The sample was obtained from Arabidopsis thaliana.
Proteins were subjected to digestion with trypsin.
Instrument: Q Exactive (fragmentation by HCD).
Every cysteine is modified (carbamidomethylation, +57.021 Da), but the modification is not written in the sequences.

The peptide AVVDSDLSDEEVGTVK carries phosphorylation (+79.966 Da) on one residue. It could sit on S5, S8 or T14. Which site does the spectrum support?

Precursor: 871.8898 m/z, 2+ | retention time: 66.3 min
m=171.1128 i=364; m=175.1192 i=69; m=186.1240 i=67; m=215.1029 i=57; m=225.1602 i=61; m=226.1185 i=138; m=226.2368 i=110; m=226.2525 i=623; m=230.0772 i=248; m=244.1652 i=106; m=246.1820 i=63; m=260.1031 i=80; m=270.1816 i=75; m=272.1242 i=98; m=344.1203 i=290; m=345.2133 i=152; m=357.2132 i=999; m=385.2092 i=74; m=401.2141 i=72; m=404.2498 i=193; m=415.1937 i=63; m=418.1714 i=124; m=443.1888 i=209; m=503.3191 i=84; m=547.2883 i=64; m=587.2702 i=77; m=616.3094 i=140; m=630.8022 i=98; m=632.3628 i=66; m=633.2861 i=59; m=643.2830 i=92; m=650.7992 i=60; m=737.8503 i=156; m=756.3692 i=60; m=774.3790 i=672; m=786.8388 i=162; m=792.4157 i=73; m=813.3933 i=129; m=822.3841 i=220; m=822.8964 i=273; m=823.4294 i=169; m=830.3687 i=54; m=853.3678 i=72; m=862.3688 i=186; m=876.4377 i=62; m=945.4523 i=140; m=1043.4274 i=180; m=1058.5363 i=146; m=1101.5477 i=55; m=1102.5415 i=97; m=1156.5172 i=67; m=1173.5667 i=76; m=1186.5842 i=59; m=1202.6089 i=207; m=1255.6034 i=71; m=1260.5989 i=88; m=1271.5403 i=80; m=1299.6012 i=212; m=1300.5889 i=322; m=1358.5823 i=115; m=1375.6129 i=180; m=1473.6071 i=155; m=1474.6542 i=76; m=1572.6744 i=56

S8, not S5, is consistent with b6 at 587.2702, y9 at 1043.4274 and y11 at 1271.5403. Agreement with y4 at 404.2498, y5 at 503.3191 and y6 at 632.3628 is found for S8 but not for T14. site: S8 | peptide: AVVDSDLS[+79.9663]DEEVGTVK.

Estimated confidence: 0.99
Labelled peaks: 171.1128 = b2 | 246.1820 = y2 | 270.1816 = b3 | 357.2132 = a4 | 385.2092 = b4 | 404.2498 = y4 | 503.3191 = y5 | 587.2702 = b6 | 630.8022 = y12-H3PO4++ | 632.3628 = y6 | 737.8503 = y14-H3PO4++ | 786.8388 = y14++ | 822.8964 = p-H3PO4++ | 876.4377 = y8 | 945.4523 = y9-H3PO4 | 1043.4274 = y9 | 1058.5363 = y10-H3PO4 | 1156.5172 = y10 | 1173.5667 = y11-H3PO4 | 1260.5989 = y12-H3PO4 | 1271.5403 = y11 | 1358.5823 = y12 | 1375.6129 = y13-H3PO4 | 1473.6071 = y13 | 1572.6744 = y14